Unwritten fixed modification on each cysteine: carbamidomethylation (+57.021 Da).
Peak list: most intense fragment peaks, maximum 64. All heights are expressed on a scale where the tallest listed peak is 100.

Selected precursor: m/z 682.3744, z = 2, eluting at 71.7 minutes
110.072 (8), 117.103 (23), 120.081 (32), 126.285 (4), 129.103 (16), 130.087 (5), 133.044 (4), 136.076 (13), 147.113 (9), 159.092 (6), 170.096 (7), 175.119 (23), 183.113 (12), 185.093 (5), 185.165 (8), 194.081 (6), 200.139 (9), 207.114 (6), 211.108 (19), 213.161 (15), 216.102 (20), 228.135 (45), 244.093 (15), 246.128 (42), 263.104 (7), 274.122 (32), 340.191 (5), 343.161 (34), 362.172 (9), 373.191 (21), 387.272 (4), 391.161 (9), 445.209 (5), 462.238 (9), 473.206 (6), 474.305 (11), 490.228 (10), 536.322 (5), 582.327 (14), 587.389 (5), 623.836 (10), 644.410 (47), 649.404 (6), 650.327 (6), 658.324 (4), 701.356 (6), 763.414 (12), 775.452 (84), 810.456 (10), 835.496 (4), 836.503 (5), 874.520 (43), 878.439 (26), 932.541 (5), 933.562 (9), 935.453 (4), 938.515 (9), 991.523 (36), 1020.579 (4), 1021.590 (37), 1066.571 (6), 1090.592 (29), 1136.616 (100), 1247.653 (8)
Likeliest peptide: VQDFVMGLSLVR
Reliability: 99%
Modified residues: none | Formula: C61H102N16O17S | Theoretical neutral mass: 1362.7330 Da | Bond coverage: 9 of 11 | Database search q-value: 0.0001 | Protein: Trifunctional enzyme subunit alpha, mitochondrial (hadhaa, A7YT47) | Species: Danio rerio | Observed mass: 1362.734 Da
Annotation: y1 175.119 | y3 387.272 | y4 474.305 | y5 587.389 | y6 644.410 | y7 775.452 | y8 874.520 | y9 1021.590 | y10 1136.616 | b2 228.135 | b3 343.161 | b4 490.228 | y11-NH3 1247.653 | y11-H2O++ 623.836 | b2-NH3 211.108 | b4-NH3 473.206 | a2 200.139 | a4 462.238 | int LV-CO 185.165 | int LV 213.161 | int QD 244.093 | int DF 263.104 | int DFV 362.172 | int QDF 391.161 | Imm-F 120.081

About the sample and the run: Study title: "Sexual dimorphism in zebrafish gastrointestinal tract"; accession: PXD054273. Derived from Danio rerio. Conditions of this sample: material: gastrointestinal tract. Digestion enzyme: trypsin. Peptides were fragmented with HCD and the spectra were recorded on Q Exactive HF.